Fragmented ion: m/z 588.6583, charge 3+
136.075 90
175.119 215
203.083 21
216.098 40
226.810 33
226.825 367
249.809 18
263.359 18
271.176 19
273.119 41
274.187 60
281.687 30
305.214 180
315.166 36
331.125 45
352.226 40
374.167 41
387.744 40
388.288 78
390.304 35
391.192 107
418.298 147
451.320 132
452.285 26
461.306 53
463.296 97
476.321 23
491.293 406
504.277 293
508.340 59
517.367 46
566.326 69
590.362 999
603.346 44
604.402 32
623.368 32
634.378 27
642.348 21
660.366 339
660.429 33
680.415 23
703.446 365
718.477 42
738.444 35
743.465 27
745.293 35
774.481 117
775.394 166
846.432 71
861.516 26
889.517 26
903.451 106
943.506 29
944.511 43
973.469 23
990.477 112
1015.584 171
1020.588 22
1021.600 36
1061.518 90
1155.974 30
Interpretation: [TMTpro]-WVIASGADGVITDR (firm)
Chemical formula: C72[13C]7H127N19[15N]2O24
Source protein: UgpQ protein (ugpQ, Q6MJG0)
Protein's organism: Bdellovibrio bacteriovorus
Ions assigned: 590.36 b_2 | 491.29 b_1 | 703.45 b_3 | 660.37 y_6 | 504.28 y_4 | 175.12 y_1 | 305.21 cleaved tag | 775.39 y_7 | 774.48 b_4 | 990.48 y_10 | 391.19 y_3 | 903.45 y_9 | 463.30 a_1 | 1061.52 y_11 | 846.43 y_8 | 331.13 internal SGAD | 603.35 y_5 | 374.17 y_3-NH3 | 273.12 y_2-NH3 | 216.10 internal ASG | 861.52 b_5

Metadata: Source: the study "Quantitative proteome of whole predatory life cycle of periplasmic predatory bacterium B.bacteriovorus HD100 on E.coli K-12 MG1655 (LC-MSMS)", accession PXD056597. The origin of the sample is Bdellovibrio bacteriovorus HD100. Conditions of this sample: strain: HD100 and K-12 MG1655; material: cell pellet; genotype: wild type; medium: Ca/HEPES buffer. Proteins were proteolysed with trypsin. The instrument in this experiment was Orbitrap Fusion Lumos.